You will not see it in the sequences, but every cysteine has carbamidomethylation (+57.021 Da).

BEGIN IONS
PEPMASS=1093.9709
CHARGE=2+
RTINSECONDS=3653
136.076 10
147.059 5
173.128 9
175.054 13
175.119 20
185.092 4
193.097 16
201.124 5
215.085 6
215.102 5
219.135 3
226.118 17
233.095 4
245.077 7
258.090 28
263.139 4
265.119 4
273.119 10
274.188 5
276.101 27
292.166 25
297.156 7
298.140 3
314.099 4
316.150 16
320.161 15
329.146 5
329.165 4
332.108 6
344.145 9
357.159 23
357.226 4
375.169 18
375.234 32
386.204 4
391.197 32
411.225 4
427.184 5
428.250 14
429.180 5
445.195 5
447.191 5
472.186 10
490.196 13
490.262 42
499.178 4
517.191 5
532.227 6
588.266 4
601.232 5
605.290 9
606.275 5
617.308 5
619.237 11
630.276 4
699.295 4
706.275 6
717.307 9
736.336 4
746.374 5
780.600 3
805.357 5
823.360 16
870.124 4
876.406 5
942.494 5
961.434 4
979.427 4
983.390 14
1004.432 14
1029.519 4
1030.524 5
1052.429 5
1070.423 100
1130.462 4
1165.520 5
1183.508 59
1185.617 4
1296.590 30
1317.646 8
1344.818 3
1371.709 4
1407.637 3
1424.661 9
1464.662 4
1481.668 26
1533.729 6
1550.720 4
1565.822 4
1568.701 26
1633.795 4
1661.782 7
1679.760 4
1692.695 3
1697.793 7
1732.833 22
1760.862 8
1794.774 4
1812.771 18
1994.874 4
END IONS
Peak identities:
147.06,a1
173.13,TV-CO internal
175.05,b1
175.12,y1
201.12,TV internal
215.10,VD internal
245.08,DE internal
258.09,b2-H2O
273.12,SGQ internal
274.19,y2
276.10,b2
298.14,TVD-H2O internal
314.10,DES-H2O internal
316.15,TVD internal
332.11,DES internal
344.15,VDE internal
357.16,b3-H2O
357.23,y3-H2O
375.17,b3
375.23,y3
386.20,SGQL internal
445.20,TVDE internal
472.19,b4-H2O
490.20,b4
490.26,y4
588.27,y5-NH3
601.23,b5-H2O
605.29,y5
619.24,b5
706.28,b6
736.34,y6
805.36,y7-H2O
823.36,y7
983.39,y8
1004.43,b9
1070.42,y9
1183.51,y10
1296.59,y11
1424.66,y12
1481.67,y13
1568.70,y14
1794.77,y16-H2O
1812.77,y16
1994.87,y18-H2O
Interpretation: (carb)-MTVDESGQLISCSMDDTVR
Chance of being right: 99%
Mods: carbamylation on the N-terminus; Calculated monoisotopic mass: 2185.9290 Da; Precursor mass error: -0.8 ppm; Explained intensity: 65%; Bonds covered: 18 of 18; Source protein: WD repeat-containing protein 1 (WDR1, O75083); Position in protein: 371-389; Residues the ladder does not order: none

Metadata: This one is from Homo sapiens. The sample: clinical group: histologically normal; time: adult; material: monocytes; extract: basic reversed-phase peptide fractionation; method: basic reversed-phase fractionation, LTQ Orbitrap Elite; fraction: 19. Digestion: trypsin. The technique used to fragment the peptides was HCD.